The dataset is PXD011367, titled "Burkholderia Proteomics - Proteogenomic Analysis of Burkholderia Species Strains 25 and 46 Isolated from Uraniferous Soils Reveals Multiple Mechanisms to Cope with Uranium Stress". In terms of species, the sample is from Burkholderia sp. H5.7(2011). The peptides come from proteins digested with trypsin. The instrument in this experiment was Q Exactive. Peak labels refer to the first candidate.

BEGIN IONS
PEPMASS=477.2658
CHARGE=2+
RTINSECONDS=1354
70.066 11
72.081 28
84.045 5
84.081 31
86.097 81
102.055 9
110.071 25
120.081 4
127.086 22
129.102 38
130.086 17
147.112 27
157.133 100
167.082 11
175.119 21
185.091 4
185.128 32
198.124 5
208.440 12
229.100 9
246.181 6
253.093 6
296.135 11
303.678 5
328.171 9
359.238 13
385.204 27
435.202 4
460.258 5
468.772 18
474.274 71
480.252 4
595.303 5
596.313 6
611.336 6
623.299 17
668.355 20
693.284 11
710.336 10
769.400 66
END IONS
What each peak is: {"157.133": "a2", "86.097": "imm L/I", "474.274": "y4", "769.400": "y7", "129.102": "y1-H2O", "185.128": "b2", "84.081": "imm K-NH3", "72.081": "imm V", "385.204": "y7^2", "147.112": "y1", "110.071": "imm H", "668.355": "y6", "130.086": "y1-NH3", "70.066": "imm P", "296.135": "int. TGH", "229.100": "int. PM", "328.171": "int. PMV", "611.336": "y5", "246.181": "y2", "480.252": "b5"}
Possible peptides: {"ALTGHPMVK": 0.99}
Explained intensity: 76%; Backbone bonds with an ion: 6 of 8; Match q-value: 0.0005